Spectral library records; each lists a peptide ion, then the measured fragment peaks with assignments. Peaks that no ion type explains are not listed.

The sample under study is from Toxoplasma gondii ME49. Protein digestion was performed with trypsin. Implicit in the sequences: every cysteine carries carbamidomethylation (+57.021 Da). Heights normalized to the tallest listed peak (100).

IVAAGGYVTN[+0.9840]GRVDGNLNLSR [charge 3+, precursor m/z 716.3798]
(175.117,5) y1
(185.163,28) a2
(213.159,21) b2
(284.195,11) b3
(600.821,22) y11²⁺
(658.339,4) y12²⁺
(708.863,9) y13²⁺
(758.396,13) y14²⁺
(773.423,8) y7
(831.410,3) y15-NH3²⁺
(839.928,3) y15²⁺
(868.440,12) y16²⁺
(896.950,51) y17²⁺
(932.469,25) y18²⁺
(958.983,4) y19-H2O²⁺
(959.472,3) y19-NH3²⁺
(967.989,100) y19²⁺
(1017.521,13) y20²⁺
Est. probability: 0.98

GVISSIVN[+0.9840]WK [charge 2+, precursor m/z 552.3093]
(147.113,6) y1
(157.097,26) b2
(173.128,12) IS-CO internal
(201.123,15) IS internal
(270.181,15) b3
(288.156,6) ISS internal
(328.185,3) IVN[+0.9840] internal
(333.192,34) y2
(339.202,2) b4-H2O
(357.212,5) b4
(365.200,3) y6-H2O²⁺
(415.218,3) SIVN[+0.9840] internal
(426.234,3) b5-H2O
(448.219,17) y3
(465.257,6) y8-H2O²⁺
(547.287,17) y4
(660.372,13) y5
(747.403,37) y6
(816.426,4) y7-H2O
(834.435,100) y7
(947.519,31) y8
Est. probability: 0.99